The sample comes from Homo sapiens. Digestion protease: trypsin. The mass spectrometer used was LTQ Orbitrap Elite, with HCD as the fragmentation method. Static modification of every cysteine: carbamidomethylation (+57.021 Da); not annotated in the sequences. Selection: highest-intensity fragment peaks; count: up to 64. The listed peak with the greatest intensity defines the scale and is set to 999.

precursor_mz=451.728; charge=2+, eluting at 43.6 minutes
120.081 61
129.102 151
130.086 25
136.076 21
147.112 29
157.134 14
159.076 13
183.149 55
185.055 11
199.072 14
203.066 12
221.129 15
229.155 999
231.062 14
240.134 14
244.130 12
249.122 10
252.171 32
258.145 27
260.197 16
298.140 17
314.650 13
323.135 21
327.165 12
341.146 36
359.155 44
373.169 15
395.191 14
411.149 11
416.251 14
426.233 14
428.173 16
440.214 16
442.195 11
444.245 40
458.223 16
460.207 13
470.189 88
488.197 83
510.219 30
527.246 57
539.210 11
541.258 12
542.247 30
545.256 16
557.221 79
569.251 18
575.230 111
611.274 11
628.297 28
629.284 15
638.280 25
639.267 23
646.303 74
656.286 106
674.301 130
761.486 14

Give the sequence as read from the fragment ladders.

Charge 2+ and m/z 451.728 put the neutral mass of the precursor at 901.441 Da.

b series, read from the N-terminus, beginning at a proton (1.007):
b2 231.062: +230.055 = a gap consistent with D + D
b3 359.155: +128.093 = K
b4 488.197: +129.042 = E
b5 575.230: +87.033 = S
b6 674.301: +99.071 = V
From the end of the b ladder to the whole peptide (MH+, less water): 210.14 = a gap consistent with L/I + P

From these steps alone: [230.055 Da]KESV[210.14 Da].

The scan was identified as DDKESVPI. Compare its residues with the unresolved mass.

Gap 230.055 -> DD (230.054)
Gap 210.14 -> PI (210.137)
Whole peptide: calculated 901.439 Da, measured 901.441.

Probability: 98%
Identified fragments:
| m/z | ion |
|---|---|
| 229.16 | y2 |
| 674.30 | b6 |
| 575.23 | b5 |
| 656.29 | b6-H2O |
| 470.19 | b4-H2O |
| 488.20 | b4 |
| 557.22 | b5-H2O |
| 646.30 | a6 |
| 359.16 | b3 |
| 444.25 | int KESV |
| 341.15 | b3-H2O |
| 258.15 | int KE |
| 373.17 | int DKE |
| 240.13 | int KE-H2O |
| 231.06 | b2 |
| 460.21 | a4 |
| 244.13 | int DK |
| 203.07 | a2 |